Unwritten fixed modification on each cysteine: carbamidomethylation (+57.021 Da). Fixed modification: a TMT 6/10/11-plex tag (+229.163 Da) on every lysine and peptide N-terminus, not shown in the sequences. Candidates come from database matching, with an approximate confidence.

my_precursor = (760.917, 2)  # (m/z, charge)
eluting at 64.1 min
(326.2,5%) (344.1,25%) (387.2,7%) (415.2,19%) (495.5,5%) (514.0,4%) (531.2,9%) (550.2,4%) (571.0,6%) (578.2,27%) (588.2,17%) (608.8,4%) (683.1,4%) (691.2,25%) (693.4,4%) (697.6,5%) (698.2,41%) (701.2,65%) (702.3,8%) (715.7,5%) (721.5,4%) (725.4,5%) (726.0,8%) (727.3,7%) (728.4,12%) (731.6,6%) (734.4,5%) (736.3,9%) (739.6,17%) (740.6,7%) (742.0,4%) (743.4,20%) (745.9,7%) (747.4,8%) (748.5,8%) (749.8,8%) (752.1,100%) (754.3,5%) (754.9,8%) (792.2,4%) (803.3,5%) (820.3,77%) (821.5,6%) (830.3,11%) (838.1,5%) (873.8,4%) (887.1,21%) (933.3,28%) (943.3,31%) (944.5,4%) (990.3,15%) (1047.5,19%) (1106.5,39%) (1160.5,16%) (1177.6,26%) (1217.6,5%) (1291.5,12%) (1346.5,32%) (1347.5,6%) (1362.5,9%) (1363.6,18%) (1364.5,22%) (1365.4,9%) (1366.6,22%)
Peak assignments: [(531.2, "y5"), (588.2, "y6 +G"), (701.2, "y7 +L"), (830.3, "y8 +E"), (943.3, "y9 +L"), (1106.5, "y10 +Y"), (1177.6, "y11 +A"), (344.1, "b1 +N"), (415.2, "b2 +A"), (578.2, "b3 +Y"), (691.2, "b4 +L"), (820.3, "b5 +E"), (933.3, "b6 +L"), (990.3, "b7 +G"), (1047.5, "b8 +G"), (1160.5, "b9 +L"), (1217.6, "b10 +G"), (1346.5, "b11 +E"), (514.0, "y5-NH3"), (803.3, "b5-NH3"), (387.2, "a2"), (550.2, "a3"), (792.2, "a5"), (752.1, "parent-H2O++"), (702.3, "y7 13C"), (821.5, "b5 13C"), (1347.5, "b11 13C")]
Putative peptide: NAYLELGGLGER (prob. 50%) / NAYIELGGLGER (prob. 50%)

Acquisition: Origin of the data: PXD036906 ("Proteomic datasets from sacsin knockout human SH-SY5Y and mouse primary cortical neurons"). The analysed material came from Mus musculus. Protein cleavage by trypsin. Tandem mass spectra were obtained by CID. Fragment m/z values are accurate only to about 0.5.